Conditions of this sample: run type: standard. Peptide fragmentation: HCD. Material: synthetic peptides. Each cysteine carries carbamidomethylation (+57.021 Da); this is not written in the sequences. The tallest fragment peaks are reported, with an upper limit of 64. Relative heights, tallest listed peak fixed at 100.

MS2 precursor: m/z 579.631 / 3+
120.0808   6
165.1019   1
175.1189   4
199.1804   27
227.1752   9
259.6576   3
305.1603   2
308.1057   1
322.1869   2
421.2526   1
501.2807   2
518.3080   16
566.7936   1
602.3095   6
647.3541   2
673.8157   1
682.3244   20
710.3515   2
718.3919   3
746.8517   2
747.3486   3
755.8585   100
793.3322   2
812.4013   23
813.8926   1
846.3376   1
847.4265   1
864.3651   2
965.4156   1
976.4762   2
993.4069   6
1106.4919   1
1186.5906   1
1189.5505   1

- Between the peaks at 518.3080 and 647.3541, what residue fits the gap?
  Taking the difference yields 129.0461, in agreement with glutamate (E), residue mass 129.0426.

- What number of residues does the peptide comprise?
  Its length is 14 residues.

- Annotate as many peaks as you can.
  175.1189: y1 +R
322.1869: y2 +F
421.2526: y3 +V
518.3080: y4 +P
259.6576: y4 2+
647.3541: y5 +E
718.3919: y6 +A
847.4265: y7 +E
976.4762: y8 +E
566.7936: y9 2+ +R
602.3095: y10 2+ +A
682.3244: y11 2+ +C
755.8585: y12 2+ +F
812.4013: y13 2+ +L
227.1752: b2 +LL
305.1603: y2-NH3
501.2807: y4-NH3
1186.5906: y10-NH3
673.8157: y11-NH3 2+
746.8517: y12-H2O 2+
747.3486: y12-NH3 2+
199.1804: a2
308.1057: internal-FC
120.0808: F immonium

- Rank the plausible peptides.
  LLFCAREEAEPVFR
Confidence: almost certain, 99%

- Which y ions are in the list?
  y1, y2, y3, y4, y5, y6, y7, y8, y9, y10, y11, y12 and y13.

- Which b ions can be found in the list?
  b2.

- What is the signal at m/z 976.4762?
  m/z 976.4762 is due to y8, that is, the last 8 residues (EEAEPVFR), charge 1+.